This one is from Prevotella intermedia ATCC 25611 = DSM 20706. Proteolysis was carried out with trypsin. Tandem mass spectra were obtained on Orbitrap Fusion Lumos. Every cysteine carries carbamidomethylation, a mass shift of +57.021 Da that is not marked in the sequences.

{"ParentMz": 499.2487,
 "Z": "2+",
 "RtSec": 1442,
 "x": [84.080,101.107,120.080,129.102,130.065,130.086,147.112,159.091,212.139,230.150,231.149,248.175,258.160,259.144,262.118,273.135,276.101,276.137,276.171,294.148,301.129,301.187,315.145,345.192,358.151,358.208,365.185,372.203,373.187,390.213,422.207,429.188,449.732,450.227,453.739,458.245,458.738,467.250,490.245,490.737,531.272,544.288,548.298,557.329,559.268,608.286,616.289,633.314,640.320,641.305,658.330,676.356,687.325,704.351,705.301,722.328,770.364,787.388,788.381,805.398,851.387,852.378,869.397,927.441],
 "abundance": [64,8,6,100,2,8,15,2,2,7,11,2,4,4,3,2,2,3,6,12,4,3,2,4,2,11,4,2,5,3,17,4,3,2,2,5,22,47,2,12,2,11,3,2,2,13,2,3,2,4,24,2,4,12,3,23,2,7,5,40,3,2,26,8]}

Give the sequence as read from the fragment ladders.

Precursor record: m/z 499.2487 | charge 2+ | neutral mass 996.483 Da.

Start at 19.018 (water plus a proton) and follow the y series from the C-terminus:
y1 147.112: +128.094 = K
y2 294.148: +147.036 = M(+15.99)
y3 365.185: +71.037 = A
y4 422.207: +57.022 = G
y5 608.286: +186.079 = W
y6 722.328: +114.042 = N
y7 869.397: +147.069 = F
From the final y ion to the whole peptide (MH+): 128.09 = K

Beginning at a proton (1.007), read the b ions from the N-terminus:
b2 276.171: +275.164 = perhaps F + K (order unknown)
b3 390.213: +114.042 = N
b5 633.314: +243.101 = perhaps D + Q, or E + N, or G + W (order unknown)
b6 704.351: +71.037 = A
b7 851.387: +147.036 = M(+15.99)
Between the last b ion and the whole peptide (MH+ - H2O): 128.09 = K

This spectrum was matched to KFNWGAM[Oxidation]K, which has a computed mass of 996.485 Da.

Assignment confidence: very strong
Peak identities:
147.11 → y1
294.15 → y2
365.19 → y3
422.21 → y4
608.29 → y5
722.33 → y6
869.40 → y7
276.17 → b2
390.21 → b3
633.31 → b5
704.35 → b6
851.39 → b7
129.10 → y1-18
130.09 → y1-17
230.15 → y2-64
276.14 → y2-18
301.19 → y3-64
358.21 → y4-64
544.29 → y5-64
658.33 → y6-64
705.30 → y6-17
805.40 → y7-64
852.38 → y7-17
258.16 → b2-18
259.14 → b2-17
372.20 → b3-18
373.19 → b3-17
559.27 → b4-17
616.29 → b5-17
687.33 → b6-17
787.39 → b7-64
101.11 → a1
248.18 → a2
676.36 → a6
467.25 → parent-64^2
490.25 → parent-18^2
490.74 → parent-17^2
276.10 → int GAM[Oxidation]
315.15 → int WGA
358.15 → int NWG
429.19 → int NWGA
84.08 → imm(K-17)
120.08 → imm(F)
159.09 → imm(W)